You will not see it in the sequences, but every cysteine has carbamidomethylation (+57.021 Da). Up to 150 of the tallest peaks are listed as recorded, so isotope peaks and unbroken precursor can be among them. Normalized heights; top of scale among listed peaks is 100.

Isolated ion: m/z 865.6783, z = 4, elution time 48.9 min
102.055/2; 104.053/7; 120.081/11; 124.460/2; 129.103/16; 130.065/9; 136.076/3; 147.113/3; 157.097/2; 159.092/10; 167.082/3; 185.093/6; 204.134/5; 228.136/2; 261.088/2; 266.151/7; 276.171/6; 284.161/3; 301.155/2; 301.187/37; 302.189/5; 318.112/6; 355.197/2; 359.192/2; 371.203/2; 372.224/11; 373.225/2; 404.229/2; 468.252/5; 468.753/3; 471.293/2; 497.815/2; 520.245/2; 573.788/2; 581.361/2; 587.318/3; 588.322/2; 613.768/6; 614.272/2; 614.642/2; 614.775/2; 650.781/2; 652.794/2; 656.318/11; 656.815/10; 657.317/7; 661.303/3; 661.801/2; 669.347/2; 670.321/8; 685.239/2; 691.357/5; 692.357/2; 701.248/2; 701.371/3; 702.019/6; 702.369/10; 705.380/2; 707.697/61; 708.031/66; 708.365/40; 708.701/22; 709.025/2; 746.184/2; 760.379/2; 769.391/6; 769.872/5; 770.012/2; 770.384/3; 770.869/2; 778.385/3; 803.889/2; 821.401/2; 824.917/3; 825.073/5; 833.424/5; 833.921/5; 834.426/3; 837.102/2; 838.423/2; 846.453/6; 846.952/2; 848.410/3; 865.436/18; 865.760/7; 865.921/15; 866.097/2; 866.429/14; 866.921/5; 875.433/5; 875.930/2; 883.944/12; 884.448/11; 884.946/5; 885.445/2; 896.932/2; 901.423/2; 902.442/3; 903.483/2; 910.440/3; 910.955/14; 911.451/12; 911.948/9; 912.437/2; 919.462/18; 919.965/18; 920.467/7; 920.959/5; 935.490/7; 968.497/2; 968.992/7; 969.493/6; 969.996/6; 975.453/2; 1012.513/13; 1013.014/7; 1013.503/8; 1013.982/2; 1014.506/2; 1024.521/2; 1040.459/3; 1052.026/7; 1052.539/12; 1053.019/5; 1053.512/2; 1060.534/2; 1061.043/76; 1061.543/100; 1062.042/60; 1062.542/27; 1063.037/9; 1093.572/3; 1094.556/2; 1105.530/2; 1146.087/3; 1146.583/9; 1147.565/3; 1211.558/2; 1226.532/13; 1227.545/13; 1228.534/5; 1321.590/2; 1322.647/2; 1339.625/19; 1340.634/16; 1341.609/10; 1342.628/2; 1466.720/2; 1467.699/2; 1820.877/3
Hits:
  FKQWTSMMEGLPSVATQEANMHKN[Deamidated]GAIVAPGK	80%
  FKQWTSMMEGLPSVATQEAN[Deamidated]MHKNGAIVAPGK	20%
The peaks do not settle the modification site.
Protein: Trinucleotide repeat-containing gene 6B protein (TNRC6B, Q9UPQ9) | Measured neutral mass: 3458.684 Da
Annotated peaks, assuming the first: 102.055 E immonium, 104.053 M immonium, 120.081 F immonium, 129.103 y1-H2O, 147.113 y1, 157.097 int PS-CO, 159.092 W immonium, 167.082 int PS-H2O, 185.093 int PS, 204.134 y2, 261.088 int ME, 276.171 b2, 284.161 y3-NH3, 301.187 y3, 302.189 y3 13C, 318.112 int MEG, 355.197 y4-NH3, 359.192 int SVAT, 372.224 y4, 373.225 y4 13C, 404.229 b3, 471.293 y5, 613.768 b10++, 614.272 b10++ 13C, 614.775 b10++ 13C2, 661.303 b11-H2O++, 661.801 b11-H2O++ 13C, 669.347 y13++, 670.321 b11++, 691.357 b5, 692.357 b5 13C, 707.697 y21+++, 708.031 y21+++ 13C, 708.365 y21+++ 13C2, 708.701 y21+++ 13C3, 760.379 b6-H2O, 769.391 y15++, 778.385 b6, 824.917 y16-NH3++, 833.424 y16++, 833.921 y16++ 13C, 834.426 y16++ 13C2, 875.433 y17-NH3++, 875.930 y17-NH3++ 13C, 883.944 y17++, 884.448 y17++ 13C, 884.946 y17++ 13C2, 885.445 y17++ 13C3, 910.955 y18-NH3++, 911.451 y18-NH3++ 13C, 911.948 y18-NH3++ 13C2, 919.462 y18++, 919.965 y18++ 13C, 920.467 y18++ 13C2, 968.992 y19++, 969.493 y19++ 13C, 969.996 y19++ 13C2, 1012.513 y20++, 1013.014 y20++ 13C, 1040.459 b8, 1052.026 y21-H2O++, 1052.539 y21-NH3++, 1061.043 y21++, 1061.543 y21++ 13C, 1062.042 y21++ 13C2, 1062.542 y21++ 13C3, 1146.087 y23++, 1226.532 b10, 1227.545 b10 13C, 1321.590 b11-H2O, 1339.625 b11, 1340.634 b11 13C, 1820.877 y18-NH3

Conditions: Species: Homo sapiens. Sample conditions: strain: HEK293T; medium: DMEM with 10% fetal calf serum and 2 mM glutamine; method: Q Exactive, HCD, label-free. Protease: trypsin. Fragmentation mode: HCD.